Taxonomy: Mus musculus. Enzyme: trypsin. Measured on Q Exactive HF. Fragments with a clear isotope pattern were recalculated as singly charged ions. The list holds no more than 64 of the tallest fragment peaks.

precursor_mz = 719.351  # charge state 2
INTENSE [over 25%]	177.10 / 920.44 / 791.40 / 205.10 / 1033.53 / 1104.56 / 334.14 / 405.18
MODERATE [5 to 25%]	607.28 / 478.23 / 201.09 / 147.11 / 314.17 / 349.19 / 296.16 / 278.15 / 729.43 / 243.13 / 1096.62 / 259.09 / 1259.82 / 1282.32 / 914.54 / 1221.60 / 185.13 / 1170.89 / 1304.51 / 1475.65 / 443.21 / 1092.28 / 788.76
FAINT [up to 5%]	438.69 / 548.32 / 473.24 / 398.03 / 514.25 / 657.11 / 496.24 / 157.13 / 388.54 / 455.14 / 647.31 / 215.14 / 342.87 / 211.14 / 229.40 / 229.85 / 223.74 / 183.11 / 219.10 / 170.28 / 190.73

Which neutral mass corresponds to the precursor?
Computed: 1436.687 Da. Method: (m/z − 1.00728) × 2.

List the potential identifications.
1) GFEALEALEEAMK - near certain

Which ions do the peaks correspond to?
- a2, 177.10
- y8, 920.44
- y7, 791.40
- b2, 205.10
- y9, 1033.53
- y10, 1104.56
- b3, 334.14
- b4, 405.18
- y5, 607.28
- y4, 478.23
- int EA, 201.09
- y1, 147.11
- int EAL, 314.17
- y3, 349.19
- int EAL-18, 296.16
- y2, 278.15
- int LE, 243.13
- int EE, 259.09
- int AL, 185.13
- int EALE, 443.21
- int AL-28, 157.13
- int LE-28, 215.14

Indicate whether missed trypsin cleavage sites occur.
It has none.

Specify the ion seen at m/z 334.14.
m/z 334.14 = b3; the first 3 residues (GFE), charge 1+.